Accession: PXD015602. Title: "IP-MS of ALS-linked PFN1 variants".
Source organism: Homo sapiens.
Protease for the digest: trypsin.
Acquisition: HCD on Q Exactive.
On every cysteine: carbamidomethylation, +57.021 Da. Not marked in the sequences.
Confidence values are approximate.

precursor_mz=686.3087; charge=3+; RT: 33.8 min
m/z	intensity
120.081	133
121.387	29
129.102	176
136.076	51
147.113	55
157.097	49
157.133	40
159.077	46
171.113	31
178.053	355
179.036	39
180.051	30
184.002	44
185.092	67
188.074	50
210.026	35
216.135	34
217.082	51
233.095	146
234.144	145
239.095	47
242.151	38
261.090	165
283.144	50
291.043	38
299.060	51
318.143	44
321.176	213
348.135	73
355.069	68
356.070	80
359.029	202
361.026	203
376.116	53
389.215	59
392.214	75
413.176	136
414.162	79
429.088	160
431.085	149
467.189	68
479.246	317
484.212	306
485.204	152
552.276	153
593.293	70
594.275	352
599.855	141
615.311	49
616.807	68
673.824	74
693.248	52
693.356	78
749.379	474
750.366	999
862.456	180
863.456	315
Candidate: MEDTSFPSGGNAIGVN[Deamidated]SASSK - leaning / MEDTSFPSGGN[Deamidated]AIGVNSASSK - doubtful
Observed mass: 2055.904 Da
Fragment ions, taking the likeliest candidate:
mz,ion
120.081,Imm-F
129.102,y1-18
147.113,y1
157.097,int. GV
159.077,int. SA
171.113,int. IG
185.092,int. PS
216.135,y2-18
217.082,int. DT
233.095,a2
234.144,y2
242.151,int. AIG
261.090,b2
321.176,y3
376.116,b3
392.214,y4
413.176,int. PSGGN
479.246,y5
484.212,int. PSGGNA
594.275,y6
673.824,y15^2+
693.248,b6-18
750.366,y8
863.456,y9